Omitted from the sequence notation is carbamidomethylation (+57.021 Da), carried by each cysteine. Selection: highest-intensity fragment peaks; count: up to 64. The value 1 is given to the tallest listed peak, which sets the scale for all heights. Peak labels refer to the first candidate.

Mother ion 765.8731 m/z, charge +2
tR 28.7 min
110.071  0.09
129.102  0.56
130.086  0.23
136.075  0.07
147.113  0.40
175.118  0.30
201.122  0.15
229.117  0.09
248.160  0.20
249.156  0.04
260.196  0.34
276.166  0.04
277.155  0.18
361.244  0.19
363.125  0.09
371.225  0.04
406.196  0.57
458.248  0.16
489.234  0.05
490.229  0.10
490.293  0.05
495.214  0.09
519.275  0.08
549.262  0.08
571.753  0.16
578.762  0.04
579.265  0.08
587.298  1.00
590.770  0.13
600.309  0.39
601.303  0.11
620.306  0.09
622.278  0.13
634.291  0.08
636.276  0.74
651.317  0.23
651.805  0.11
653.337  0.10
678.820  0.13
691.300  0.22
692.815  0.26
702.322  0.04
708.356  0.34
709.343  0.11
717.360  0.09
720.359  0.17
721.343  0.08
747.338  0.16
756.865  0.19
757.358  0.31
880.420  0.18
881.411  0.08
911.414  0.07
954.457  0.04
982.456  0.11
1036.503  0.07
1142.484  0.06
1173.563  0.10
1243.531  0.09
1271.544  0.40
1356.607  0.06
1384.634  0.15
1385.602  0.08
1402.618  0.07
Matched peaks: 147.11 -> y1 +K; 260.20 -> y2 +L; 549.26 -> y4 +CE; 620.31 -> y5 +A; 880.42 -> y7 +PY; 1036.50 -> y8 +R; 1173.56 -> y9 +H; 587.30 -> y9++; 651.81 -> y10++ +E; 708.36 -> y11++ +L; 229.12 -> b2 +DL; 495.21 -> b4 +EH; 651.32 -> b5 +R; 911.41 -> b7 +PY; 982.46 -> b8 +A; 1142.48 -> b9 +C; 571.75 -> b9++; 1271.54 -> b10 +E; 636.28 -> b10++; 1384.63 -> b11 +L; 692.82 -> b11++; 129.10 -> y1-H2O; 130.09 -> y1-NH3; 371.23 -> y3-H2O; 634.29 -> b5-NH3; 201.12 -> a2; 756.87 -> parent-H2O++; 757.36 -> parent-NH3++; 110.07 -> immonium H; 136.08 -> immonium Y
Plausible peptides:
1) DLEHRPYACELK (confidence 99%)
Modified residues: only the fixed ones
Theoretical neutral mass: 1529.7297 Da
Precursor mass error: +1.3 ppm
Intensity explained: 60%
Bonds covered: 10 of 11
Precursor neutral mass: 1529.732 Da
Residues the ladder does not order: P6-Y7

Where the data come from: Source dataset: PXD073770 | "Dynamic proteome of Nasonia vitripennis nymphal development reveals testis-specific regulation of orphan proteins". Taxon: Nasonia vitripennis. The proteins had been digested by trypsin. The instrument was Q Exactive HF.